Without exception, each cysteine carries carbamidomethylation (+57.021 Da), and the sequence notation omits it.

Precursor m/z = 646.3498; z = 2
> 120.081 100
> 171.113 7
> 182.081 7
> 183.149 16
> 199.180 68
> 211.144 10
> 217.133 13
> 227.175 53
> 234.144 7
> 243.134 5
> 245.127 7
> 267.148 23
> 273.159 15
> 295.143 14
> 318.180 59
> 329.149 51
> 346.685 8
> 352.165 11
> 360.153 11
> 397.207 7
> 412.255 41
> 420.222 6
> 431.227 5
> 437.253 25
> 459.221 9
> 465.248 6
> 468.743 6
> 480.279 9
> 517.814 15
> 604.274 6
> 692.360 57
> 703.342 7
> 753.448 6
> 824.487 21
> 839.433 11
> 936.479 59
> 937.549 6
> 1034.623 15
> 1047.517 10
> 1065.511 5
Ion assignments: y2 +SK = 234.144, y4 +FV = 480.279, y6 +PD = 692.360, y6^2 = 346.685, y7 +F = 839.433, y7^2 = 420.222, y8 +P = 936.479, y8^2 = 468.743, y9 +E = 1065.511, b2 +LL = 227.175, y9-18 = 1047.517, a2 = 199.180, int(PF-28) = 217.133, int(LE) = 243.134, int(PF) = 245.127, int(FPD) = 360.153, int(PDFV) = 459.221, int(PFPDF) = 604.274, int(PFPDFV) = 703.342, imm F = 120.081
Best hit: LLEPFPDFVSK [almost certain]
Molecular formula: C63H94N12O17 | Precursor error: -0.7 ppm | Matched intensity: 56% | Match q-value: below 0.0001 | Species: Sordaria macrospora | Neutral mass: 1290.685 Da
Apparently also in the isolation window: SGIPLADILPPAK, charge 2, m/z 646.39; its peaks: y4 = 412.255, y7 = 753.448, y8 = 824.487, y10 = 1034.623

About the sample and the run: Organism: Sordaria macrospora. Sample details: strain: R19027 (wild type); genotype: wild type; genome: PRJNA391581; material: mycelium; time: 7 days; medium: BMM liquid medium; method: trypsin digestion, pH 8. The peptides come from proteins digested with trypsin.